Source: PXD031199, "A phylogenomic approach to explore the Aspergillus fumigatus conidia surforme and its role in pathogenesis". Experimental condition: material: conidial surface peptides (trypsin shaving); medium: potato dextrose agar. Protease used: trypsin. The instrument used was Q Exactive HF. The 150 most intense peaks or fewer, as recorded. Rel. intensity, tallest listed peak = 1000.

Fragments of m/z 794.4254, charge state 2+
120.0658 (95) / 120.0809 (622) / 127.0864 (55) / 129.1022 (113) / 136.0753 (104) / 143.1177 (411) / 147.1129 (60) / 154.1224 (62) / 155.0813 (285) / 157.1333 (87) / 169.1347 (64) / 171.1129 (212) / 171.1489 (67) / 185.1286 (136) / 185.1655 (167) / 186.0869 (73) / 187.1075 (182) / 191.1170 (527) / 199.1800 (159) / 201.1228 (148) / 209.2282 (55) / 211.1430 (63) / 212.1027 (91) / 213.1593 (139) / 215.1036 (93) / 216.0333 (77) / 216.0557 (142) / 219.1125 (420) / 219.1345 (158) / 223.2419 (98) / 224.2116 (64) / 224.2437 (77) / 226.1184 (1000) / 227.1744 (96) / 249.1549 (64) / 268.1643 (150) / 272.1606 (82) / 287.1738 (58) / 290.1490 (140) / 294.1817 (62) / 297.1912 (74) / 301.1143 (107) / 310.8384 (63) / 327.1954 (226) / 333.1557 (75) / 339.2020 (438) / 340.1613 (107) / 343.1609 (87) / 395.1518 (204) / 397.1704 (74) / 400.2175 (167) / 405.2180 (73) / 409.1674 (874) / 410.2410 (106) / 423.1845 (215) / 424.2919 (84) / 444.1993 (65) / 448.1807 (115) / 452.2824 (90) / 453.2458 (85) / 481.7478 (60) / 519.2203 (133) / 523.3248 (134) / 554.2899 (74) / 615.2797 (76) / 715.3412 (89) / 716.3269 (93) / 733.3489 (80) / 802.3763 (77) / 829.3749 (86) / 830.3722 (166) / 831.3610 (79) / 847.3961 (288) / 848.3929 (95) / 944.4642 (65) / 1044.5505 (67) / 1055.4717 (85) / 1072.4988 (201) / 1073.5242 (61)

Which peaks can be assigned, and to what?
| m/z | ion |
|---|---|
| 120.0658 | y1 +T |
| 219.1345 | y2 +V |
| 219.1125 | b2 +AF |
| 290.1490 | b3 +A |
| 519.2203 | b5 +ND |
| 733.3489 | b7 +LT |
| 847.3961 | b8 +N |
| 1072.4988 | b10 +PQ |
| 201.1228 | y2-H2O |
| 272.1606 | y3-H2O |
| 615.2797 | b6-NH3 |
| 715.3412 | b7-H2O |
| 716.3269 | b7-NH3 |
| 829.3749 | b8-H2O |
| 830.3722 | b8-NH3 |
| 1055.4717 | b10-NH3 |
| 191.1170 | a2 |
| 301.1143 | AND internal |
| 333.1557 | FAN internal |
| 339.2020 | PQL internal |
| 340.1613 | NPQ internal |
| 343.1609 | NDL internal |
| 448.1807 | FAND internal |
| 453.2458 | NPQL internal |
| 523.3248 | PQLIA internal |
| 120.0809 | imm(F) |
| 848.3929 | b8 isotope |

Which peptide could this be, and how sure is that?
* AFANDLTNPQLIAVT, very strong, 99%

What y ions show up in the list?
y1 and y2.

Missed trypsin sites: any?
There are none.

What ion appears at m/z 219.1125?
mz=219.1125; ion=b2; description=the first 2 residues (AF), charge 1+

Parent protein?
GmrSD restriction endonucleases C-terminal domain-containing protein (AFUA_5G01420, Q4WE15, Aspergillus fumigatus), residues 135 to 149.